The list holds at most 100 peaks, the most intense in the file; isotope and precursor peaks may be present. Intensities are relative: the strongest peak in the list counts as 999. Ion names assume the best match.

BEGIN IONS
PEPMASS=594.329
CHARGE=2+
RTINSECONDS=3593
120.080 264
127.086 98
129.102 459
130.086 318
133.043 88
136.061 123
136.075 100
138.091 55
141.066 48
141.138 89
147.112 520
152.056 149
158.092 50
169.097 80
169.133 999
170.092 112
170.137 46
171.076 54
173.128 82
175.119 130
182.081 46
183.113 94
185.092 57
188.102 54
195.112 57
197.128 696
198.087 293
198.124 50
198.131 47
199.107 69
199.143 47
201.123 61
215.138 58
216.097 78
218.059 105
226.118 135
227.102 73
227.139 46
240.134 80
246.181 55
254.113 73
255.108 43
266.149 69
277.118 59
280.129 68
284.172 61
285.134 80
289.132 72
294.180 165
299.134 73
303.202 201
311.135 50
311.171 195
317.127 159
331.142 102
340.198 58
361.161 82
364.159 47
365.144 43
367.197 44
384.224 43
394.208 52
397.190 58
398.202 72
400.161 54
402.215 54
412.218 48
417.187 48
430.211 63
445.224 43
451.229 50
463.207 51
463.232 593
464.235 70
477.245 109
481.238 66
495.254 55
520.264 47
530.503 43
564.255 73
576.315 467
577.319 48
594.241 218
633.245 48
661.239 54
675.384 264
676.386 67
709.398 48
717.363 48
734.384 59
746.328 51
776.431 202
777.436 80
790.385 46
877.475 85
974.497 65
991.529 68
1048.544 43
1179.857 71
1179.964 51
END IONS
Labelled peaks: 147.112 y1 +K | 246.181 y2 +V | 303.202 y3 +G | 463.232 y4 +C[Carbamidomethyl] | 576.315 y5 +I | 675.384 y6 +V | 776.431 y7 +T | 877.475 y8 +T | 991.529 y9 +N | 1048.544 y10 +G | 197.128 b2 +[Delta:H(2)C(2)]-LG | 311.171 b3 +N | 412.218 b4 +T | 129.102 y1-H2O | 130.086 y1-NH3 | 445.224 y4-H2O | 974.497 y9-NH3 | 394.208 b4-H2O | 495.254 b5-H2O | 169.133 a2 | 384.224 a4 | 173.128 internal-TV-CO | 183.113 internal-TV-H2O | 188.102 internal-NT-CO | 198.087 internal-NT-H2O | 201.123 internal-TV | 216.097 internal-NT | 218.059 internal-C[Carbamidomethyl]G | 317.127 internal-C[Carbamidomethyl]GV | 331.142 internal-IC[Carbamidomethyl]G | 430.211 internal-VIC[Carbamidomethyl]G | 133.043 imm C(cam) | 170.137 a2 13C | 198.131 b2 13C | 464.235 y4 13C | 577.319 y5 13C | 676.386 y6 13C | 777.436 y7 13C
Candidates, best first:
* [Delta:H(2)C(2)]-LGNTTVIC[Carbamidomethyl]GVK, 0.90
Monoisotopic mass: 1186.6380 Da | Bonds covered: 10 of 10 | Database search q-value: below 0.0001 | Protein match: Exosome complex component RRP43 (EXOSC8, Q96B26) | Protein positions: 53-63 | Species: Homo sapiens

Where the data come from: This sample is of Homo sapiens origin. Sample conditions: strain: OCI-AML5; material: cells. The proteins had been digested by trypsin. For these measurements the instrument was Q Exactive HF and fragmentation was done by HCD.